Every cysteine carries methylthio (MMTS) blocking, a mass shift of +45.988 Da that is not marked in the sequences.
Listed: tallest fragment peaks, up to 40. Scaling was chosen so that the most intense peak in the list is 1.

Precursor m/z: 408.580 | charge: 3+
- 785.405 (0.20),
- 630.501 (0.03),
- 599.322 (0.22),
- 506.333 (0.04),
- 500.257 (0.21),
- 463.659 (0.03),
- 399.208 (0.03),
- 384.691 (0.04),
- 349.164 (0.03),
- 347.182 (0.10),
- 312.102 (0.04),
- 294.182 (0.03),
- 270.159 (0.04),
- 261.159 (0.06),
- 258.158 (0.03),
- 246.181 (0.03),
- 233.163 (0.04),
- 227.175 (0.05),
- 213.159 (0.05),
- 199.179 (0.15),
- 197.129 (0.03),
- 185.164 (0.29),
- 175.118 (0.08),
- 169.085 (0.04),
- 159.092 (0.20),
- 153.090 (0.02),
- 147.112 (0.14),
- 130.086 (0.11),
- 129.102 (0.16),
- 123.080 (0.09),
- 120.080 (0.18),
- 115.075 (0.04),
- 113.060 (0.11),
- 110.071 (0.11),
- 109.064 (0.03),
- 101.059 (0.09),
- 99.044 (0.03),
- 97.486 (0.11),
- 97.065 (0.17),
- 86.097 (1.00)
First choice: VILLWVTHSR - strong, 95%
Chemical formula: C58H94N16O13; Monoisotopic mass: 1222.7186 Da; Explained intensity: 59%; Species: Saccharomyces cerevisiae
Identified fragments: 86.10 (immonium L/I), 110.07 (immonium H), 159.09 (immonium W), 175.12 (y1+), 185.16 (a2+), 199.18 (int IL-CO), 213.16 (b2+), 227.18 (int IL), 384.69 (y6-NH3++), 399.21 (y3+), 500.26 (y4+), 599.32 (y5+), 785.41 (y6+)

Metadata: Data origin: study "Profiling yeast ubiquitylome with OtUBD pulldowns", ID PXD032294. Source organism: Saccharomyces cerevisiae. Sample details: material: whole cell lysate, affinity pulldown eluate; medium: YPD; time: mid-exponential phase. Protease: trypsin. MS instrument: Q Exactive.